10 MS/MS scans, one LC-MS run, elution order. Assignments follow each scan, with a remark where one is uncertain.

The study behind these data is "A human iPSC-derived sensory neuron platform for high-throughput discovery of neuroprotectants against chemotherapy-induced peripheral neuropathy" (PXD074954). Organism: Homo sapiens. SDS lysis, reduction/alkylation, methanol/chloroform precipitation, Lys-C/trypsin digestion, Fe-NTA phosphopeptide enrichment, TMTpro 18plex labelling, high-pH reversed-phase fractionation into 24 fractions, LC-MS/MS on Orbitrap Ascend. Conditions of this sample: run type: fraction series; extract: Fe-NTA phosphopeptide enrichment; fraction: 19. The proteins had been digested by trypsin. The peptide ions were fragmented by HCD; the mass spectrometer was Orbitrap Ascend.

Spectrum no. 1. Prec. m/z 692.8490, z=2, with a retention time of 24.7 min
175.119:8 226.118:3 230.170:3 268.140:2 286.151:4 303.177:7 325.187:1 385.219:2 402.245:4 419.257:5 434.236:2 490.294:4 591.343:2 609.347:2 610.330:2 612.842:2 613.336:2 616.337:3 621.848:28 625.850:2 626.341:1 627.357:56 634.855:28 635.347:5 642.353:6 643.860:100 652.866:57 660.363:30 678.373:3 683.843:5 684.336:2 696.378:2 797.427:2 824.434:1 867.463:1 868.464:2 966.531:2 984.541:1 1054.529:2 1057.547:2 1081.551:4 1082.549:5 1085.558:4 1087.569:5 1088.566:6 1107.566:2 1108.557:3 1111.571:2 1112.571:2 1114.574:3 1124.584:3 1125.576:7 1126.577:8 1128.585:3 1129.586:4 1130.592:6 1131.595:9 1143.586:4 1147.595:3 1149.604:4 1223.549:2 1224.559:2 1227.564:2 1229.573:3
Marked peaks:
m/z 175.119: y1 +R
m/z 303.177: y2 +Q
m/z 402.245: y3 +V
m/z 627.357: y5 +PQ
m/z 419.257: b1 +[+304.2071]-N
m/z 490.294: b2 +A
m/z 591.343: b3 +T
m/z 286.151: y2-NH3
m/z 385.219: y3-NH3
m/z 610.330: y5-NH3
m/z 696.378: y6-H3PO4
m/z 797.427: y7-H3PO4
m/z 868.464: y8-H3PO4
m/z 660.363: b4-H3PO4
m/z 984.541: b7-H3PO4
m/z 643.860: prec-H3PO4^2+
m/z 683.843: prec-H2O^2+
m/z 684.336: prec-NH3^2+
m/z 226.118: internal PQ
m/z 325.187: internal PQV
First choice: [+304.2071]-NATS[+79.9663]PQVQR (confidence 99%)

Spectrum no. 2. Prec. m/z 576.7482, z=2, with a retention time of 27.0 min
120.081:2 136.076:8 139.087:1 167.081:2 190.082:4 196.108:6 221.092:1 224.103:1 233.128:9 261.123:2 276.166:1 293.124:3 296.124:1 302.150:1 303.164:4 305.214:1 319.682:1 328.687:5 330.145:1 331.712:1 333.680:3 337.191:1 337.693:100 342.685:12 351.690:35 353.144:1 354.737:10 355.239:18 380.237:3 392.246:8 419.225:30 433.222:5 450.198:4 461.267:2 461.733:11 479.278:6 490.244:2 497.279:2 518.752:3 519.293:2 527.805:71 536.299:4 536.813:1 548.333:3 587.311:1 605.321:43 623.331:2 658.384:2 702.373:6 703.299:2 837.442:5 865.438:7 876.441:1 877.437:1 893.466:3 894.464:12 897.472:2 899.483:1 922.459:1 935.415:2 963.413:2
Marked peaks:
m/z 190.082: y3 +GGG
m/z 353.144: y4 +Y
m/z 450.198: y5 +P
m/z 392.246: b1 +[+304.2071]-S
m/z 479.278: b2 +S
m/z 536.299: b3 +G
m/z 703.299: b4 +S[+79.9663]
m/z 963.413: b6 +PY
m/z 461.267: b2-H2O
m/z 605.321: b4-H3PO4
m/z 702.373: b5-H3PO4
m/z 865.438: b6-H3PO4
m/z 922.459: b7-H3PO4
m/z 935.415: a6
m/z 136.076: imm(Y)
m/z 305.214: tag ion
First choice: [+304.2071]-SSGS[+79.9663]PYGGG (confidence 99%)

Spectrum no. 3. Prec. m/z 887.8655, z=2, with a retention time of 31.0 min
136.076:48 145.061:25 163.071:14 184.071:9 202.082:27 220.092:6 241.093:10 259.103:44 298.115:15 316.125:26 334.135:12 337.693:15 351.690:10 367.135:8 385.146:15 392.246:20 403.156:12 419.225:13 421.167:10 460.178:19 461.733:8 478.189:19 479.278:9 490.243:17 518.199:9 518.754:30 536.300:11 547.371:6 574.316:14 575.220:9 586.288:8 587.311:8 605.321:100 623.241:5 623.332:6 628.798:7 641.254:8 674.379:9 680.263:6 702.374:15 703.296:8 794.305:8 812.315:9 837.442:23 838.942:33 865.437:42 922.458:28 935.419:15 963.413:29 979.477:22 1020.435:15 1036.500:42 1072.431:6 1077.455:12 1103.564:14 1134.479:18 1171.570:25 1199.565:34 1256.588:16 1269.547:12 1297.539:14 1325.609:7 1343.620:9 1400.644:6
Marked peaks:
m/z 163.071: y2 +SG
m/z 220.092: y3 +G
m/z 334.135: y5 +GG
m/z 421.167: y6 +S
m/z 478.189: y7 +G
m/z 641.254: y8 +Y
m/z 812.315: y11 +GGG
m/z 1072.431: y13 +PY
m/z 392.246: b1 +[+304.2071]-S
m/z 479.278: b2 +S
m/z 536.300: b3 +G
m/z 703.296: b4 +S[+79.9663]
m/z 963.413: b6 +PY
m/z 1020.435: b7 +G
m/z 1077.455: b8 +G
m/z 1134.479: b9 +G
m/z 1297.539: b10 +Y
m/z 145.061: y2-H2O
m/z 202.082: y3-H2O
m/z 259.103: y4-H2O
m/z 316.125: y5-H2O
m/z 403.156: y6-H2O
m/z 460.178: y7-H2O
m/z 623.241: y8-H2O
m/z 680.263: y9-H2O
m/z 794.305: y11-H2O
m/z 605.321: b4-H3PO4
m/z 702.374: b5-H3PO4
m/z 865.437: b6-H3PO4
m/z 922.458: b7-H3PO4
m/z 979.477: b8-H3PO4
m/z 1036.500: b9-H3PO4
m/z 1199.565: b10-H3PO4
m/z 1256.588: b11-H3PO4
m/z 1343.620: b12-H3PO4
m/z 1400.644: b13-H3PO4
m/z 935.419: a6
m/z 1269.547: a10
m/z 136.076: imm(Y)
First choice: [+304.2071]-SSGS[+79.9663]PYGGGYGSGGGSG (confidence 99%)

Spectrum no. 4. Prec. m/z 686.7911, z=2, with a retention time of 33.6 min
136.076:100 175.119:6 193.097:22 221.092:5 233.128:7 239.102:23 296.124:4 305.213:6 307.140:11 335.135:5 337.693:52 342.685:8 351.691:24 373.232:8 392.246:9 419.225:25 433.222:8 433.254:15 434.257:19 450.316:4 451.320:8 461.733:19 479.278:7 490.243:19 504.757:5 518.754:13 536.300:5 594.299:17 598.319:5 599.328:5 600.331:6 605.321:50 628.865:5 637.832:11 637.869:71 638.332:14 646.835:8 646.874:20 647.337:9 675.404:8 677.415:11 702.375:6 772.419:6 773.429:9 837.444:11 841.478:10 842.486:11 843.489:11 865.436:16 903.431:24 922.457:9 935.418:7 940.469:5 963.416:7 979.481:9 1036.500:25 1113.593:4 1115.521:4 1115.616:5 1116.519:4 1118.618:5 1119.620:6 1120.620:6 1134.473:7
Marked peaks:
m/z 239.102: y2 +YG
m/z 296.124: y3 +G
m/z 392.246: b1 +[+304.2071]-S
m/z 479.278: b2 +S
m/z 536.300: b3 +G
m/z 963.416: b6 +S[+79.9663]PY
m/z 1134.473: b9 +GGG
m/z 221.092: y2-H2O
m/z 335.135: y4-H2O
m/z 605.321: b4-H3PO4
m/z 702.375: b5-H3PO4
m/z 865.436: b6-H3PO4
m/z 922.457: b7-H3PO4
m/z 979.481: b8-H3PO4
m/z 1036.500: b9-H3PO4
m/z 935.418: a6
m/z 136.076: imm(Y)
m/z 305.213: tag ion
First choice: [+304.2071]-SSGS[+79.9663]PYGGGYG (confidence 99%)

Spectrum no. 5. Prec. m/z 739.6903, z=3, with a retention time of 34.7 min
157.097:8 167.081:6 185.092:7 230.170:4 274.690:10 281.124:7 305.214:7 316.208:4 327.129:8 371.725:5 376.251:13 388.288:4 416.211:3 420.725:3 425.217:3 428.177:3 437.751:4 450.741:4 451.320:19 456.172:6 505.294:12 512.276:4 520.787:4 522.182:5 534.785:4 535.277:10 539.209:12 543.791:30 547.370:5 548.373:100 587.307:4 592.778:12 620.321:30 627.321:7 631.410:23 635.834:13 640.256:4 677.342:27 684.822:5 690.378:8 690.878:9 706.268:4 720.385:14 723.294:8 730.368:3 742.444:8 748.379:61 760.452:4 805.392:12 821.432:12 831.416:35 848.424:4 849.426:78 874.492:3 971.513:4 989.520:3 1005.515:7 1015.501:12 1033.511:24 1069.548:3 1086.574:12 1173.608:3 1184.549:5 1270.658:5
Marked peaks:
m/z 684.822: y13^2+
m/z 620.321: b5
m/z 677.342: b6 +G
m/z 848.424: b9 +GGG
m/z 305.214: tag ion
m/z 849.426: b9 iso1
First choice: [+304.2071]-GGGSGGGGGSSSSSSSSQQQLR as its M+1 isotope (confidence 30%)

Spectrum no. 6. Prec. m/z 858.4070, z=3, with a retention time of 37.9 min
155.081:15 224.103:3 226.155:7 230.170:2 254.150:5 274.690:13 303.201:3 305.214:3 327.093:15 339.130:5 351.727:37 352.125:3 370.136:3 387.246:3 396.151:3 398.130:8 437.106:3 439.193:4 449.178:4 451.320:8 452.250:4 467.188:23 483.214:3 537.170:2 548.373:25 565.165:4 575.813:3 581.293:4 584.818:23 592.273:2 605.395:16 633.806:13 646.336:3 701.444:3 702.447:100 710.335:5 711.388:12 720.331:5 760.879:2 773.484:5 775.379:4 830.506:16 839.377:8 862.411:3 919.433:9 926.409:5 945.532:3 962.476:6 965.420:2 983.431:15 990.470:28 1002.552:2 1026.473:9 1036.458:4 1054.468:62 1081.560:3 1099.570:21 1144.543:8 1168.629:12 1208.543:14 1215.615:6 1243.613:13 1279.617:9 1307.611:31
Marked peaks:
m/z 451.320: y1 +K[+304.2071]
m/z 548.373: y2 +P
m/z 274.690: y2^2+
m/z 605.395: y3 +G
m/z 303.201: y3^2+
m/z 702.447: y4 +P
m/z 351.727: y4^2+
m/z 773.484: y5 +A
m/z 387.246: y5^2+
m/z 830.506: y6 +G
m/z 945.532: y7 +N[+0.9840]
m/z 1002.552: y8 +G
m/z 633.806: y10^2+ +PS[+79.9663]
m/z 452.250: b1 +[+304.2071]-M[+15.9949]
m/z 581.293: b2 +E
m/z 710.335: b3 +E
m/z 839.377: b4 +E
m/z 926.409: b5 +S
m/z 983.431: b6 +G
m/z 1054.468: b7 +A
m/z 1208.543: b9 +PG
m/z 1307.611: b10 +V
m/z 1168.629: y10-H3PO4
m/z 584.818: y10-H3PO4^2+
m/z 711.388: y13-H3PO4^2+
m/z 646.336: b3-CH4SO
m/z 775.379: b4-CH4SO
m/z 862.411: b5-CH4SO
m/z 919.433: b6-CH4SO
m/z 965.420: b6-H2O
m/z 990.470: b7-CH4SO
m/z 1036.458: b7-H2O
m/z 1144.543: b9-CH4SO
m/z 1243.613: b10-CH4SO
m/z 1026.473: a7
m/z 1279.617: a10
m/z 155.081: internal PG
m/z 254.150: internal PGV
m/z 437.106: internal PS[+79.9663]GN[+0.9840]
m/z 565.165: internal PS[+79.9663]GN[+0.9840]GA
m/z 305.214: tag ion
First choice: [+304.2071]-M[+15.9949]EEESGAPGVPS[+79.9663]GN[+0.9840]GAPGPK[+304.2071] (confidence 90%)

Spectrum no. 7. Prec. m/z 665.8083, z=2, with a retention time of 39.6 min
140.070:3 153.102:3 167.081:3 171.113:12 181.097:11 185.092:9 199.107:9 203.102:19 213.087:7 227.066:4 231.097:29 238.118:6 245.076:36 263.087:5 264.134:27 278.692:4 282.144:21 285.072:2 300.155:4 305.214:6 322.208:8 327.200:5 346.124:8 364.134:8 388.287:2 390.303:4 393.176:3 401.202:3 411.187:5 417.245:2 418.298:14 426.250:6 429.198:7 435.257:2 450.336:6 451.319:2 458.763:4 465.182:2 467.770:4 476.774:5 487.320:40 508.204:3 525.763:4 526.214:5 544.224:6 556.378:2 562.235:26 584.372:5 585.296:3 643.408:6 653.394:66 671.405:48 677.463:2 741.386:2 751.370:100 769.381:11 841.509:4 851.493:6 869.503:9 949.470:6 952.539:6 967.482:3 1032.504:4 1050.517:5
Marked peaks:
m/z 263.087: y2 +ED
m/z 364.134: y3 +T
m/z 465.182: y4 +T
m/z 562.235: y5 +P
m/z 418.298: b1 +[+304.2071]-L
m/z 585.296: b2 +S[+79.9663]
m/z 769.381: b4 +PS
m/z 967.482: b6 +PT
m/z 245.076: y2-H2O
m/z 346.124: y3-H2O
m/z 544.224: y5-H2O
m/z 487.320: b2-H3PO4
m/z 584.372: b3-H3PO4
m/z 671.405: b4-H3PO4
m/z 751.370: b4-H2O
m/z 869.503: b6-H3PO4
m/z 949.470: b6-H2O
m/z 1050.517: b7-H2O
m/z 390.303: a1
m/z 741.386: a4
m/z 167.081: internal PS-H2O
m/z 171.113: internal PT-CO
m/z 181.097: internal PT-H2O
m/z 185.092: internal PS
m/z 199.107: internal PT
m/z 203.102: internal TT
m/z 213.087: internal TE-H2O
m/z 231.097: internal TE
m/z 264.134: internal PSP-H2O
m/z 282.144: internal PSP
m/z 300.155: internal PTT
m/z 429.198: internal PTTE
m/z 305.214: tag ion
First choice: [+304.2071]-LS[+79.9663]PSPTTED (confidence 99%)

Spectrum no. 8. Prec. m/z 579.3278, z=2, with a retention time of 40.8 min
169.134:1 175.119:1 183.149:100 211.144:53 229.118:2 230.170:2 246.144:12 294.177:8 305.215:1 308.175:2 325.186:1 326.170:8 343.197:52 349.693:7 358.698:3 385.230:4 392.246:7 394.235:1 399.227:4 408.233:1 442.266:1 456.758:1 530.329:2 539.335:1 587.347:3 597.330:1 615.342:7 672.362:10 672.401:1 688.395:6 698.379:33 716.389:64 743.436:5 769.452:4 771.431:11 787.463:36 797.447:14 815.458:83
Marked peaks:
m/z 246.144: y2 +IN
m/z 343.197: y3 +P
m/z 442.266: y4 +V
m/z 392.246: b1 +[+304.2071]-S
m/z 615.342: b4 +GS[-18.0106]P
m/z 716.389: b5 +T
m/z 815.458: b6 +V
m/z 229.118: y2-NH3
m/z 325.186: y3-H2O
m/z 326.170: y3-NH3
m/z 597.330: b4-H2O
m/z 698.379: b5-H2O
m/z 797.447: b6-H2O
m/z 587.347: a4
m/z 688.395: a5
m/z 787.463: a6
m/z 183.149: internal PI-CO
m/z 211.144: internal PI
m/z 305.215: tag ion
First choice: [+304.2071]-SGS[-18.0106]PTVPIN (confidence 80%)

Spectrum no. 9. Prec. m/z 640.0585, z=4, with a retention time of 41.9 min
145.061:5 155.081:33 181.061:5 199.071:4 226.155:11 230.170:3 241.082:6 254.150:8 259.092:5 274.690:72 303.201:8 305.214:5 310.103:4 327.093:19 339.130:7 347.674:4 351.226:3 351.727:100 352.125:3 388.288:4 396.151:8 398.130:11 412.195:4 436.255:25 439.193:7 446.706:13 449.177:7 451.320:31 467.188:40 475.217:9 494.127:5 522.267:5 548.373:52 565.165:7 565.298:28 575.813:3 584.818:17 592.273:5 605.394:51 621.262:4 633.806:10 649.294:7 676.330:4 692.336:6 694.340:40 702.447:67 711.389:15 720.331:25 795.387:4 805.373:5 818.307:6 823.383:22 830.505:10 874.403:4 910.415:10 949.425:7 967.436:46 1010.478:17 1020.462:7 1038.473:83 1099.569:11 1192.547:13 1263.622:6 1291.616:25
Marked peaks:
m/z 451.320: y1 +K[+304.2071]
m/z 548.373: y2 +P
m/z 274.690: y2^2+
m/z 605.394: y3 +G
m/z 303.201: y3^2+
m/z 702.447: y4 +P
m/z 351.727: y4^2+
m/z 830.505: y6 +GA
m/z 633.806: y10^2+
m/z 436.255: b1 +[+304.2071]-M
m/z 565.298: b2 +E
m/z 694.340: b3 +E
m/z 823.383: b4 +E
m/z 910.415: b5 +S
m/z 967.436: b6 +G
m/z 1038.473: b7 +A
m/z 1192.547: b9 +PG
m/z 1291.616: b10 +V
m/z 584.818: y10-H3PO4^2+
m/z 711.389: y13-H3PO4^2+
m/z 676.330: b3-H2O
m/z 805.373: b4-H2O
m/z 949.425: b6-H2O
m/z 1020.462: b7-H2O
m/z 795.387: a4
m/z 1010.478: a7
m/z 1263.622: a10
m/z 145.061: internal SG
m/z 155.081: internal PG
m/z 241.082: internal EE-H2O
m/z 254.150: internal PGV
m/z 259.092: internal EE
m/z 494.127: internal PS[+79.9663]GN[+0.9840]G
m/z 565.165: internal PS[+79.9663]GN[+0.9840]GA
m/z 305.214: tag ion
First choice: [+304.2071]-MEEESGAPGVPS[+79.9663]GN[+0.9840]GAPGPK[+304.2071] (confidence 90%)

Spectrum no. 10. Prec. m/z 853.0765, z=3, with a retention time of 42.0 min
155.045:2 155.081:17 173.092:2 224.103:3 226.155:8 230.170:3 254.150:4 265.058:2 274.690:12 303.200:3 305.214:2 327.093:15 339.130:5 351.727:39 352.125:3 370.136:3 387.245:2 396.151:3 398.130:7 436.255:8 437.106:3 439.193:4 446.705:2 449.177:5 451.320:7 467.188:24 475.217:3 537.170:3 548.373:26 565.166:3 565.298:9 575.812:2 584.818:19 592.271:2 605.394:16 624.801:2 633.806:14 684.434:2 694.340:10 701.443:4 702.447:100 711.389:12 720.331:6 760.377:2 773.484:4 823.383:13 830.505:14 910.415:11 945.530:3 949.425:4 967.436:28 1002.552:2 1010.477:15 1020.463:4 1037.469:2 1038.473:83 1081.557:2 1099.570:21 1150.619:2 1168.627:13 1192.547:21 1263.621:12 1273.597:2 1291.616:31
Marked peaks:
m/z 451.320: y1 +K[+304.2071]
m/z 548.373: y2 +P
m/z 274.690: y2^2+
m/z 605.394: y3 +G
m/z 303.200: y3^2+
m/z 702.447: y4 +P
m/z 351.727: y4^2+
m/z 773.484: y5 +A
m/z 387.245: y5^2+
m/z 830.505: y6 +G
m/z 945.530: y7 +N[+0.9840]
m/z 1002.552: y8 +G
m/z 633.806: y10^2+ +PS[+79.9663]
m/z 760.377: y13^2+ +PGV
m/z 436.255: b1 +[+304.2071]-M
m/z 565.298: b2 +E
m/z 694.340: b3 +E
m/z 823.383: b4 +E
m/z 910.415: b5 +S
m/z 967.436: b6 +G
m/z 1038.473: b7 +A
m/z 1192.547: b9 +PG
m/z 1291.616: b10 +V
m/z 684.434: y4-H2O
m/z 1168.627: y10-H3PO4
m/z 584.818: y10-H3PO4^2+
m/z 624.801: y10-H2O^2+
m/z 711.389: y13-H3PO4^2+
m/z 949.425: b6-H2O
m/z 1020.463: b7-H2O
m/z 1273.597: b10-H2O
m/z 1010.477: a7
m/z 1263.621: a10
m/z 155.081: internal PG
m/z 254.150: internal PGV
m/z 265.058: internal PS[+79.9663]
m/z 437.106: internal PS[+79.9663]GN[+0.9840]
m/z 565.166: internal PS[+79.9663]GN[+0.9840]GA
m/z 305.214: tag ion
First choice: [+304.2071]-MEEESGAPGVPS[+79.9663]GN[+0.9840]GAPGPK[+304.2071] (confidence 90%)